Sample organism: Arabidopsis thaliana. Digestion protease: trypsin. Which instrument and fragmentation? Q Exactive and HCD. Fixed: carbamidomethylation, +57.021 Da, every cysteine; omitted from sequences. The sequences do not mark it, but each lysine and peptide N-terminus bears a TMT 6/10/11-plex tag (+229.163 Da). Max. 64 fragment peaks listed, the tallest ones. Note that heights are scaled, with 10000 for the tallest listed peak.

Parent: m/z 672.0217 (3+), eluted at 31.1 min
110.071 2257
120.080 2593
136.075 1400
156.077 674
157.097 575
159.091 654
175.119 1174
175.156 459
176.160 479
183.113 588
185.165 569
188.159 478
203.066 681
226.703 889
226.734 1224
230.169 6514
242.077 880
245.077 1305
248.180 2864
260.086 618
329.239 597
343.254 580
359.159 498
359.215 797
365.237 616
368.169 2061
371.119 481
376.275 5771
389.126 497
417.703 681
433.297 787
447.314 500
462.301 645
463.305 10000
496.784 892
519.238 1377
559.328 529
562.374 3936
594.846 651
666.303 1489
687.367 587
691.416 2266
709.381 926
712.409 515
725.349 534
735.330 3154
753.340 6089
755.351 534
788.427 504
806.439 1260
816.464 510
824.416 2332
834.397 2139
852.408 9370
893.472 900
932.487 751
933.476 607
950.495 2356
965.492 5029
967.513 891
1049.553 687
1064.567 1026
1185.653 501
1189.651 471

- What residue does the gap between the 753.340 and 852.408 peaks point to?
  For a gap of 99.068, the match is valine (V), with residue mass 99.068.

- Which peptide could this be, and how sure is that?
  1. ECFSVIVGSDEVSK | very high, 99%

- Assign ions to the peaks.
  120.080 immonium F | 157.097 internal VG | 203.066 internal SD | 230.169 whole tag | 242.077 internal GSD-H2O | 245.077 internal DE | 260.086 internal GSD | 359.159 internal VGSD | 376.275 y1 | 389.126 internal GSDE | 463.305 y2 | 519.238 b2 | 562.374 y3 | 666.303 b3 | 691.416 y4 | 725.349 a4 | 735.330 b4-H2O | 753.340 b4 | 788.427 y5-H2O | 806.439 y5 | 824.416 a5 | 834.397 b5-H2O | 852.408 b5 | 893.472 y6 | 932.487 y7-H2O | 933.476 y7-NH3 | 950.495 y7 | 965.492 b6 | 1049.553 y8 | 1064.567 b7

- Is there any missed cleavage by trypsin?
  Missed cleavages: none.

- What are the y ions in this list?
  y1, y2, y3, y4, y5, y6, y7 and y8.

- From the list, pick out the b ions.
  b2, b3, b4, b5, b6 and b7.